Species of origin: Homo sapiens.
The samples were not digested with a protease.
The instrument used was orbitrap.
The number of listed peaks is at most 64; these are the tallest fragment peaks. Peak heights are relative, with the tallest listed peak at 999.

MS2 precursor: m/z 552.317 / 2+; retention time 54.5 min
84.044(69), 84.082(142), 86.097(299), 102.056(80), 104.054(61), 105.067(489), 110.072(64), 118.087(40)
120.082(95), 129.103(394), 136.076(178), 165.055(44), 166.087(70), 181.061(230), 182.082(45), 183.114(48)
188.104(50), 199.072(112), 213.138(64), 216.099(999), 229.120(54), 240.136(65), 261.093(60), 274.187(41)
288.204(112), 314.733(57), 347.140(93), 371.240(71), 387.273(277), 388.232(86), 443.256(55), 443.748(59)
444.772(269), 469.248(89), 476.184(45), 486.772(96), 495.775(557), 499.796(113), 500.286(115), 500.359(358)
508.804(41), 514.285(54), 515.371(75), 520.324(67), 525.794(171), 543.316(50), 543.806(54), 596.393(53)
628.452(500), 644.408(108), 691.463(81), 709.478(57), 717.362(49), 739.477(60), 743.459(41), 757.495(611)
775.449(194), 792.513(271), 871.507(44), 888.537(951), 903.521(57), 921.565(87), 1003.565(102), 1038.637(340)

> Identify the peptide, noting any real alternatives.
SQMEKIVRI
How sure: 99%

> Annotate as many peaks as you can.
- E-H2O immonium, 84.044
- K-NH3 immonium, 84.082
- L/I immonium, 86.097
- E immonium, 102.056
- M immonium, 104.054
- a2, 188.104
- b2-NH3, 199.072
- b2, 216.099
- int ME, 261.093
- y2, 288.204
- y5 2+, 314.733
- b3, 347.140
- y3, 387.273
- y7 2+, 444.772
- b4, 476.184
- b8 2+, 486.772
- y8-H2O 2+, 499.796
- y8-NH3 2+, 500.286
- y4, 500.359
- y8 2+, 508.804
- precursor-H2O 2+, 543.316
- precursor-NH3 2+, 543.806
- y5, 628.452
- b6, 717.362
- y6, 757.495
- y7-NH3, 871.507
- y7, 888.537

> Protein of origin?
Aspartate aminotransferase, cytoplasmic (GOT1, P17174), residues 286 to 294.

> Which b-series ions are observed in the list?
b2, b3, b4, b6 and b8.